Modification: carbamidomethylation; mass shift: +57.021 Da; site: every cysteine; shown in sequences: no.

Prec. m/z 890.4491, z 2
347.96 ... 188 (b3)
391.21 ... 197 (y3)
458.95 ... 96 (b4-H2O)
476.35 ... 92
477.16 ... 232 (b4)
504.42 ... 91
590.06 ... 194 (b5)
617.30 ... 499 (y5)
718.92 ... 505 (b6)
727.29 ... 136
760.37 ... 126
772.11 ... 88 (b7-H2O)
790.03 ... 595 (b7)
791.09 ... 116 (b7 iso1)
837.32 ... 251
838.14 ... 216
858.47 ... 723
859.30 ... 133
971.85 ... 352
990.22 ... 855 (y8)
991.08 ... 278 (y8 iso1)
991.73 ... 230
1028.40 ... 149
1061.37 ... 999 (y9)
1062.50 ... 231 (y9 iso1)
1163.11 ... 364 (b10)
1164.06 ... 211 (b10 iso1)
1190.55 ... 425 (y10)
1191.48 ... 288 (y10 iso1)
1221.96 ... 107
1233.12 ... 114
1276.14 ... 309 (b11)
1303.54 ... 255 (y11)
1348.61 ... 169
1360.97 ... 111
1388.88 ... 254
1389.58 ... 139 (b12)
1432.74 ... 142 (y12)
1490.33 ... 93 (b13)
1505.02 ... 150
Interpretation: M[+15.9949]EAELEAPYILITDR, 0.99
PTMs: oxidation on M1
Formula: C78H126N18O27S
Matched intensity: 68%
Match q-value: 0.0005
Protein: Chaperonin GroEL (groEL, A0A2T5I8C0)
Species: Trichococcus patagoniensis
Observed mass: 1778.884 Da
Residues whose order the peaks leave open: M1-A3, P8-I10, D14-R15

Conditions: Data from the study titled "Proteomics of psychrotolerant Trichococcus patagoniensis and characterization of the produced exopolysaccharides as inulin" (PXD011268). Organism of origin: Trichococcus patagoniensis. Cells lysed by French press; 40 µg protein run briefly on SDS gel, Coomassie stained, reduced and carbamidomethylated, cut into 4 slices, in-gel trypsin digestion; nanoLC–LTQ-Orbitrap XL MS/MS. Recorded for this sample: strain: DSM 18806T; material: cells; treatment: growth at 30 °C; extract: French press lysate, in-gel tryptic digest; fraction: gel slice b. For digestion, trypsin was used. Ion dissociation was performed by CID. Low-resolution MS/MS; allow 0.5 m/z on fragment masses.